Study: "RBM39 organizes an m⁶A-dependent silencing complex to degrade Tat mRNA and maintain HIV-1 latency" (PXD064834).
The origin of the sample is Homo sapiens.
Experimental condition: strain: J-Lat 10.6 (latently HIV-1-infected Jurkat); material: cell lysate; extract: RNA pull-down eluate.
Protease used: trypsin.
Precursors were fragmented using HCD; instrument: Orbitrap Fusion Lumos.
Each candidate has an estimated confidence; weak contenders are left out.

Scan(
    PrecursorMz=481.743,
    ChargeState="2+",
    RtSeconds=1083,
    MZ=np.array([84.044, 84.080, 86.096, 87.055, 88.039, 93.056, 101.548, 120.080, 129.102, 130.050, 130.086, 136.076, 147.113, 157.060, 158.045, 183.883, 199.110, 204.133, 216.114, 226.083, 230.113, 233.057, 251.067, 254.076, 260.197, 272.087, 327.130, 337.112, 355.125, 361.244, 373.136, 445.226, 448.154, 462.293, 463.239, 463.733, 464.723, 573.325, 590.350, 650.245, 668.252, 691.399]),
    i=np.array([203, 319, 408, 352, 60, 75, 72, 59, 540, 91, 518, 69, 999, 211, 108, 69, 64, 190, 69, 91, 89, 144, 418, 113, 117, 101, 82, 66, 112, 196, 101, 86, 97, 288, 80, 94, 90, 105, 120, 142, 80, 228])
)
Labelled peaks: [(84.044, "immonium E-H2O"), (84.080, "immonium K-NH3"), (86.096, "immonium L/I"), (87.055, "immonium N"), (129.102, "y1-H2O"), (130.050, "a1"), (130.086, "y1-NH3"), (147.113, "y1"), (158.045, "b1"), (230.113, "int TQ"), (254.076, "b2-H2O"), (260.197, "y2"), (272.087, "b2"), (355.125, "b3-H2O"), (361.244, "y3"), (373.136, "b3"), (462.293, "y4"), (573.325, "y5-NH3"), (590.350, "y5"), (691.399, "y6")]
Possible sequences:
#1 (fo)-ENTQTTIK [fairly high, 85%]
Chemical formula: C39H67N11O17
Matched intensity: 68%
Cleavages seen: 7 of 7
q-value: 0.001
Protein match: Heterogeneous nuclear ribonucleoprotein K (HNRNPK, P61978)
Location: 172-179
Observed mass: 961.471 Da
Order not shown by the fragments: none